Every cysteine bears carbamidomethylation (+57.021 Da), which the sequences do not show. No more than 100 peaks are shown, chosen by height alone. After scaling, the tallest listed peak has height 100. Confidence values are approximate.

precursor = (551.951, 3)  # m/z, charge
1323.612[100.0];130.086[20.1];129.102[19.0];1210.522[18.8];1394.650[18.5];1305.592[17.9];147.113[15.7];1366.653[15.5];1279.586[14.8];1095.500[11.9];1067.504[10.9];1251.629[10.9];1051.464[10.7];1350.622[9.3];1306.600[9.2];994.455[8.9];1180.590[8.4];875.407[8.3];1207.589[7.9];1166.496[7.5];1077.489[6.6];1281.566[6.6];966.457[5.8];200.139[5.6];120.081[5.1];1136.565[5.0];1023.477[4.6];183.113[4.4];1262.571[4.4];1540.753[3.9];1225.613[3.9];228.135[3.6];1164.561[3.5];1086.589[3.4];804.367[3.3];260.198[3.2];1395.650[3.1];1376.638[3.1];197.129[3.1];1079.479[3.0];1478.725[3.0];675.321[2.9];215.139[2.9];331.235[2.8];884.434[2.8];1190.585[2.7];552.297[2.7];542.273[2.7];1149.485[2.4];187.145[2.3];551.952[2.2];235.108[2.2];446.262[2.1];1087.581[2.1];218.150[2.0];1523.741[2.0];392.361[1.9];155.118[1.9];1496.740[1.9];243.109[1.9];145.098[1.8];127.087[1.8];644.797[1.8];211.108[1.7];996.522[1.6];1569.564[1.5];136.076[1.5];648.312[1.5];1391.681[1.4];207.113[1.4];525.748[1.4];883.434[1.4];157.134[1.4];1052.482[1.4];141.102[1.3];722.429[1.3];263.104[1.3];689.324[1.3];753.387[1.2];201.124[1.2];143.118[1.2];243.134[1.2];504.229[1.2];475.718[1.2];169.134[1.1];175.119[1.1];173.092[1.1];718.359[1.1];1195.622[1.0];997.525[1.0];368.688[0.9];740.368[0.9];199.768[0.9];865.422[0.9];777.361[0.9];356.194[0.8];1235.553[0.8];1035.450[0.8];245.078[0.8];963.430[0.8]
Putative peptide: LNQIGTVTETIDAIK with a calcium ion in place of two protons (+37.947 Da) (unlocalised), fairly high
From protein: Enolase (eno, A0AAE6M6D2); Position in protein: 342-356; Neutral mass: 1652.831 Da
Ions assigned:
| m/z | ion |
|---|---|
| 129.102 | y_1-H2O |
| 130.086 | y_1-NH3 |
| 147.113 | y_1 |
| 183.113 | int(TV-H2O) |
| 187.145 | int(TI-CO) |
| 197.129 | int(TI-H2O) |
| 200.139 | a_2 |
| 201.124 | int(TV) |
| 211.108 | b_2-NH3 |
| 215.139 | int(TI) |
| 228.135 | b_2 |
| 243.109 | int(NQ) |
| 260.198 | y_2 |
| 331.235 | y_3 |
| 356.194 | b_3 |
| 446.262 | y_4 |
| 551.952 | prec(3+) |
| 966.457 | a_9 |
| 994.455 | b_9 |
| 1067.504 | a_10 |
| 1077.489 | b_10-H2O |
| 1095.500 | b_10 |
| 1190.585 | b_11-H2O |
| 1305.592 | b_12-H2O |
| 1306.600 | b_12-H2O iso1 |
| 1323.612 | b_12 |
| 1366.653 | a_13 |
| 1376.638 | b_13-H2O |
| 1394.650 | b_13 |
| 1395.650 | b_13 iso1 |
| 1523.741 | y_14-NH3 |
| 1540.753 | y_14 |

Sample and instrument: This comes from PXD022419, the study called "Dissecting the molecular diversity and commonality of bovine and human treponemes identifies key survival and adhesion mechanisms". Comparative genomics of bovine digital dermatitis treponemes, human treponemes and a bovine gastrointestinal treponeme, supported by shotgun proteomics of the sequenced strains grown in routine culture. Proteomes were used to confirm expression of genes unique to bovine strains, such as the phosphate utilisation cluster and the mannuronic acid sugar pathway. Digested with trypsin. Measurements were performed with Q Exactive as the instrument.